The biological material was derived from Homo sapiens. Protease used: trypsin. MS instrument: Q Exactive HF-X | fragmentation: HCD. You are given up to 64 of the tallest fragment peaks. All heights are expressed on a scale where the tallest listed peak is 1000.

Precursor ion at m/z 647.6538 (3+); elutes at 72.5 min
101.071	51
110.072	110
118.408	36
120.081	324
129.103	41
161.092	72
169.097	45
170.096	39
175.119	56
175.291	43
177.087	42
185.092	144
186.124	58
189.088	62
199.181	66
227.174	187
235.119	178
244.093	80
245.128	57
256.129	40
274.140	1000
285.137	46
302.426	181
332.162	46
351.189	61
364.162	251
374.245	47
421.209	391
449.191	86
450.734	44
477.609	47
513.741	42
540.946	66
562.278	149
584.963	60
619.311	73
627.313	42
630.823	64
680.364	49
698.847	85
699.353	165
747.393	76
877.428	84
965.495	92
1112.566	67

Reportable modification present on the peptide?
Yes, it carries carbamidomethylation on K11 and carbamidomethylation on C14.

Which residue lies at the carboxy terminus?
It is arginine (R).

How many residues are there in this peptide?
Number of residues: 15.

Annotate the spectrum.
175.119 y1 +R; 449.191 y3 +NC[Carbamidomethyl]; 562.278 y4 +L; 747.393 y5 +K[Carbamidomethyl]; 965.495 y7 +FA; 1112.566 y8 +F; 698.847 y10++ +HF; 189.088 b2 +TS; 161.092 a2; 101.071 imm Q; 110.072 imm H; 120.081 imm F

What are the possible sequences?
TSDQIHFFFAK[Carbamidomethyl]LNC[Carbamidomethyl]R - 0.90

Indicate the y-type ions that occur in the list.
y1, y3, y4, y5, y7, y8 and y10.

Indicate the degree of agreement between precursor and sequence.
Theoretical m/z = 647.6527, thus error = +1.7 ppm.

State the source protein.
Antithrombin-III (SERPINC1, P01008), residues 147 to 161 (not unique: other genes encoding it, 1).